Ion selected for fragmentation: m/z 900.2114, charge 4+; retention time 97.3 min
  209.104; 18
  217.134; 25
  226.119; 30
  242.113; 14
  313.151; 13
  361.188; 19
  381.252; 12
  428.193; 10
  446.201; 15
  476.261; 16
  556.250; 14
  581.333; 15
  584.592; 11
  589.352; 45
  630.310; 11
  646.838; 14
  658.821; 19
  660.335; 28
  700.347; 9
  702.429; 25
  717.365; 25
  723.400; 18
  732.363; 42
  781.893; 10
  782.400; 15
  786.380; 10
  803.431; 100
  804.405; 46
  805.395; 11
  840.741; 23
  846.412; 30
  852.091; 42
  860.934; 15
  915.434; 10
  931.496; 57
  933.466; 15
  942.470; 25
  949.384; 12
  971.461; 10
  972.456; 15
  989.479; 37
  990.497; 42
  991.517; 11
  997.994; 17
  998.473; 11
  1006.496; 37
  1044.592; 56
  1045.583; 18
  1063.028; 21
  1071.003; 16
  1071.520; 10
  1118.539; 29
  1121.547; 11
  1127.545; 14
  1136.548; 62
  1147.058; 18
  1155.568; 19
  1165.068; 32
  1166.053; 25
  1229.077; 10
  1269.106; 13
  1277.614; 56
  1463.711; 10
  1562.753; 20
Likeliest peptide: HAPVALLNDIPQSTEQYDPFAEHRPPK(+72.02)IADR
Estimated probability: 0.90
Formula: C160H245N45O50
Calculated monoisotopic mass: 3596.8012 Da
Precursor error: +4.2 ppm
Explained intensity: 48%
Cleavages seen: 17 of 30
Protein match: Splicing factor 3B subunit 1 (SF3B1, O75533)
Residues: 85-115
Species: Homo sapiens
Precursor neutral mass: 3596.816 Da
Termini: one end was not made by the enzyme
Residues the ladder does not order: H1-A2, P3-A5, N8-D9, P19-E22, H23-K27, A29-R31
What each peak is:
  209.104; 18 (b2)
  217.134; 25 (?)
  226.119; 30 (int PQ)
  242.113; 14 (?)
  313.151; 13 (int PQS)
  361.188; 19 (y3)
  381.252; 12 (int PVAL)
  428.193; 10 (?)
  446.201; 15 (?)
  476.261; 16 (b5)
  556.250; 14 (?)
  581.333; 15 (y9++)
  584.592; 11 (?)
  589.352; 45 (b6)
  630.310; 11 (?)
  646.838; 14 (?)
  658.821; 19 (?)
  660.335; 28 (?)
  700.347; 9 (?)
  702.429; 25 (b7)
  717.365; 25 (?)
  723.400; 18 (?)
  732.363; 42 (?)
  781.893; 10 (?)
  782.400; 15 (?)
  786.380; 10 (?)
  803.431; 100 (y13++)
  804.405; 46 (?)
  805.395; 11 (?)
  840.741; 23 (?)
  846.412; 30 (?)
  852.091; 42 (y21+++)
  860.934; 15 (y14++)
  915.434; 10 (?)
  931.496; 57 (b9)
  933.466; 15 (y15-H2O++)
  942.470; 25 (y15++)
  949.384; 12 (?)
  971.461; 10 (?)
  972.456; 15 (?)
  989.479; 37 (?)
  990.497; 42 (?)
  991.517; 11 (?)
  997.994; 17 (y16-NH3++)
  998.473; 11 (?)
  1006.496; 37 (y16++)
  1044.592; 56 (b10)
  1045.583; 18 (?)
  1063.028; 21 (?)
  1071.003; 16 (y17++)
  1071.520; 10 (?)
  1118.539; 29 (?)
  1121.547; 11 (y18++)
  1127.545; 14 (?)
  1136.548; 62 (?)
  1147.058; 18 (?)
  1155.568; 19 (?)
  1165.068; 32 (y19++)
  1166.053; 25 (?)
  1229.077; 10 (y20++)
  1269.106; 13 (y21-NH3++)
  1277.614; 56 (y21++)
  1463.711; 10 (?)
  1562.753; 20 (b27++)

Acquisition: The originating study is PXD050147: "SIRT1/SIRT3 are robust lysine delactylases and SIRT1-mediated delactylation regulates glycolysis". Source organism: Homo sapiens. The digestion used trypsin. Fragmentation: HCD; instrument: Q Exactive HF.